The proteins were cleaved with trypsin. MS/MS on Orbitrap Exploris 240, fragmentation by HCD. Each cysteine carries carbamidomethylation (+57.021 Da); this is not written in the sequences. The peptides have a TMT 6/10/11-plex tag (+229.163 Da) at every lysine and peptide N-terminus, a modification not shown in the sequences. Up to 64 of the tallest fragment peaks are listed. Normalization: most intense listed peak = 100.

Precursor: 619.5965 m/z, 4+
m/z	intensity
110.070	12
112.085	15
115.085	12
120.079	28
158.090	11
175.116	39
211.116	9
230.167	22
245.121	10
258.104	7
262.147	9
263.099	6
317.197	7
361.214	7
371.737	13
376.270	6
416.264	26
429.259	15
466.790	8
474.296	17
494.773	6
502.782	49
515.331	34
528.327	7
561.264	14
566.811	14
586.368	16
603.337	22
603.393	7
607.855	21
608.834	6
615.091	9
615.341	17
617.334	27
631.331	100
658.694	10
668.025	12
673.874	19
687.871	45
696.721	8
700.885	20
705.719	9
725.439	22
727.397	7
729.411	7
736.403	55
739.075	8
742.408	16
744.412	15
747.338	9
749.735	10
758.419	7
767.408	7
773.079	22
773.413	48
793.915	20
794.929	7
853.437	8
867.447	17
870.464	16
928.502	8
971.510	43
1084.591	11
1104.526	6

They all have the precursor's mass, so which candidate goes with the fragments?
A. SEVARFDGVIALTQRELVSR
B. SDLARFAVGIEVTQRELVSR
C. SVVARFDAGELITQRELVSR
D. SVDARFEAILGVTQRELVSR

C, peptide SVVARFDAGELITQRELVSR. b and y ion matches: 12 for A, 11 for B, 23 for C and 11 for D.

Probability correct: 0.99
Fragment annotation:
- y1, 175.116
- y2, 262.147
- y3, 361.214
- y4, 474.296
- y5, 603.337
- y8++, 494.773
- y10++, 607.855
- y12++, 700.885
- y13++, 736.403
- y14++, 793.915
- y15++, 867.447
- b1, 317.197
- b2, 416.264
- b3, 515.331
- b4, 586.368
- b5++, 371.737
- b7++, 502.782
- b9++, 566.811
- b10++, 631.331
- b11++, 687.871
- b12++, 744.412
- b13++, 794.929
- b16+++, 668.025
- b17+++, 705.719
- y1-NH3, 158.090
- y2-NH3, 245.121
- y6-NH3, 742.408
- y7-NH3, 870.464
- y8-NH3, 971.510
- y9-NH3, 1084.591
- y13-H2O++, 727.397
- b5-NH3, 725.439
- b15-NH3++, 928.502
- precursor-H2O++++, 615.091
- precursor-NH3++++, 615.341
- int AGE, 258.104
- int FD, 263.099
- R-NH3 immonium, 112.085
- F immonium, 120.079
- whole tag, 230.167